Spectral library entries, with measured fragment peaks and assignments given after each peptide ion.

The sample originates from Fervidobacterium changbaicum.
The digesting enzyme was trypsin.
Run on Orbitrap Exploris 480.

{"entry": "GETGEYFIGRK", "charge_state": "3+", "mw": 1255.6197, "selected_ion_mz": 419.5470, "mz": [969.52, 912.50, 783.45, 710.49, 655.35, 639.31, 620.38, 535.79, 492.29, 485.26, 473.32, 455.24, 392.23, 379.86, 360.23, 345.23, 311.14, 305.16, 300.94, 290.16, 288.12, 283.14, 270.11, 265.51, 265.12, 232.14, 226.55, 210.03, 208.01, 201.12, 187.07, 175.12, 173.13, 159.08, 149.02, 147.11, 143.12, 142.05, 141.07, 136.08, 133.04, 131.08, 130.09, 129.10, 124.04, 120.08], "intensity": [6, 7, 31, 12, 6, 8, 40, 5, 9, 14, 42, 5, 14, 5, 45, 11, 7, 4, 4, 6, 20, 11, 6, 4, 5, 16, 57, 19, 8, 12, 42, 17, 17, 100, 20, 17, 8, 5, 50, 69, 7, 10, 7, 34, 14, 72], "ann": ["y8", "y7", "y6", "", "", "", "y5", "y9(2+)", "", "y8(2+)", "y4", "", "y6(2+)", "", "y3", "", "YF internal", "", "", "", "b3", "YF-CO internal", "b3-H2O", "", "", "", "", "", "", "", "b2", "", "", "a2", "", "y1", "", "", "", "imm. Y", "", "", "y1-NH3", "y1-H2O", "", "imm. F"]}
Confidence: almost certain

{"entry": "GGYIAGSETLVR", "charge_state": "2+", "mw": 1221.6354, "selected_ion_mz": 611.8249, "mz": [951.43, 945.54, 934.42, 933.42, 832.45, 815.43, 814.44, 788.37, 771.35, 770.36, 761.41, 754.32, 743.38, 742.36, 704.39, 699.33, 673.34, 656.32, 655.34, 617.36, 545.29, 488.32, 462.23, 435.13, 434.24, 417.21, 407.14, 406.17, 404.12, 391.20, 389.22, 389.13, 385.26, 363.20, 349.15, 344.12, 321.16, 304.13, 297.09, 296.11, 279.08, 278.11, 277.15, 274.19, 272.17, 272.07, 257.16, 255.14, 250.12, 249.16, 244.07, 233.09, 226.54, 185.13, 181.06, 175.12, 157.13, 144.01, 139.05, 136.08, 133.04, 129.10, 129.07, 120.08], "intensity": [15, 15, 8, 8, 87, 2, 3, 28, 12, 7, 62, 2, 4, 8, 9, 2, 13, 8, 2, 5, 11, 6, 2, 2, 5, 2, 2, 2, 1, 3, 1, 2, 6, 8, 6, 3, 9, 3, 2, 6, 3, 39, 2, 2, 29, 26, 2, 6, 3, 7, 16, 3, 6, 3, 7, 17, 4, 2, 2, 100, 13, 1, 12, 2], "ann": ["", "y9", "", "", "y8", "y8-NH3", "y8-H2O", "", "", "", "y7", "", "", "", "y6", "", "", "", "", "y5", "", "y4", "b5", "", "a5", "", "", "", "", "b4", "", "", "", "a4", "", "", "", "", "", "", "", "b3", "YI internal", "y2", "", "", "y2-NH3", "", "a3", "YI-CO internal", "", "", "", "IA internal", "", "y1", "IA-CO internal", "", "", "imm. Y", "", "", "AG internal", ""]}
Confidence: almost certain

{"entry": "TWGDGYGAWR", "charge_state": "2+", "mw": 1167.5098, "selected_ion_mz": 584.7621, "mz": [1067.46, 1019.54, 938.49, 936.44, 921.42, 891.38, 881.39, 872.46, 871.46, 864.36, 863.38, 835.39, 824.37, 802.36, 794.40, 793.39, 775.44, 766.40, 765.40, 709.34, 676.37, 652.32, 589.35, 531.27, 525.73, 489.26, 432.24, 361.20, 344.17, 295.14, 288.13, 276.10, 270.12, 267.15, 260.14, 258.12, 244.16, 244.11, 243.11, 229.15, 228.10, 227.08, 226.55, 215.12, 207.11, 187.14, 187.09, 183.15, 179.05, 175.12, 170.06, 159.09, 159.08, 157.13, 147.08, 143.08, 136.08, 133.04, 132.08, 130.06, 130.05, 129.10, 129.07, 120.08], "intensity": [3, 2, 1, 3, 1, 2, 100, 10, 4, 5, 3, 2, 12, 2, 3, 2, 2, 3, 3, 35, 3, 4, 1, 2, 3, 10, 2, 2, 5, 2, 16, 8, 2, 5, 60, 2, 3, 2, 2, 5, 2, 1, 19, 2, 1, 1, 22, 1, 3, 12, 4, 14, 1, 1, 3, 2, 7, 1, 22, 13, 2, 4, 29, 27], "ann": ["y9", "", "", "", "", "", "y8", "", "", "y8-NH3", "y8-H2O", "", "y7", "", "", "", "", "", "", "y6", "", "y5", "", "", "y9-NH3(2+)", "y4", "y3", "y2", "y2-NH3", "", "b2", "", "b2-H2O", "", "a2", "AW internal", "", "WG internal", "", "", "", "", "", "", "", "", "", "", "", "y1", "", "imm. W", "", "", "", "", "imm. Y", "", "", "", "", "", "GA internal", ""]}
Confidence: almost certain

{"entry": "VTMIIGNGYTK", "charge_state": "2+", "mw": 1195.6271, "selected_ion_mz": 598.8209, "mz": [1097.58, 996.51, 978.51, 952.47, 951.44, 865.48, 846.36, 821.36, 818.36, 788.38, 752.39, 739.38, 738.33, 673.34, 656.32, 648.30, 639.31, 622.29, 621.30, 582.29, 571.33, 545.28, 531.27, 528.28, 505.25, 468.24, 460.22, 417.25, 385.26, 346.18, 332.16, 314.15, 278.01, 276.10, 276.02, 272.17, 255.15, 248.16, 248.07, 245.13, 244.09, 233.10, 230.15, 229.15, 227.17, 226.57, 226.54, 217.14, 205.10, 201.12, 199.18, 183.11, 179.05, 175.12, 173.13, 160.04, 157.10, 155.12, 147.11, 136.08, 133.04, 129.10, 128.11, 120.08], "intensity": [12, 34, 6, 8, 17, 46, 12, 8, 7, 19, 100, 6, 6, 19, 11, 9, 88, 7, 6, 10, 7, 19, 11, 7, 6, 11, 7, 8, 12, 10, 17, 61, 17, 31, 9, 33, 9, 17, 7, 13, 7, 17, 9, 15, 7, 33, 30, 42, 17, 41, 12, 28, 11, 15, 49, 7, 7, 8, 11, 53, 6, 20, 23, 15], "ann": ["", "y9", "y9-H2O", "", "", "y8", "", "", "", "", "y7", "", "", "", "", "", "y6", "", "y6-H2O", "y5", "", "", "", "", "", "y4", "", "", "", "TMI internal", "b3", "b3-H2O", "", "", "", "", "", "y2", "", "MI internal", "", "TM internal", "y2-H2O", "", "II internal", "", "", "MI-CO internal", "TM-CO internal", "b2", "II-CO internal", "b2-H2O", "", "", "a2", "", "", "", "y1", "imm. Y", "", "y1-H2O", "", ""]}
Confidence: almost certain

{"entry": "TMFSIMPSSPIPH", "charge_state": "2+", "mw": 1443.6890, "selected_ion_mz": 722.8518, "mz": [1490.46, 1212.61, 1066.52, 1065.51, 987.59, 865.42, 863.42, 856.55, 749.34, 748.88, 734.38, 728.40, 699.34, 565.81, 562.28, 525.27, 508.76, 482.26, 463.26, 449.18, 359.66, 345.11, 330.18, 316.18, 279.12, 253.13, 242.15, 235.12, 233.10, 232.14, 230.08, 229.15, 229.12, 226.55, 211.14, 207.11, 205.10, 203.08, 201.12, 187.11, 183.15, 175.12, 175.09, 157.10, 156.08, 136.08, 129.10, 127.09, 120.08], "intensity": [5, 7, 4, 4, 4, 10, 7, 5, 4, 5, 21, 8, 4, 3, 4, 8, 4, 7, 5, 10, 4, 7, 8, 4, 7, 28, 5, 12, 20, 8, 5, 13, 4, 100, 5, 7, 14, 4, 5, 9, 10, 6, 4, 19, 5, 5, 9, 4, 22], "ann": ["", "y11", "", "", "", "y8", "", "", "", "", "y7", "", "", "", "b5-H2O", "", "", "PSSPI internal", "y4", "b4-H2O", "", "", "", "", "", "y2", "", "y2-H2O", "b2", "", "", "", "", "", "", "", "a2", "", "", "", "", "", "", "", "y1", "", "", "", "imm. F"]}
Confidence: almost certain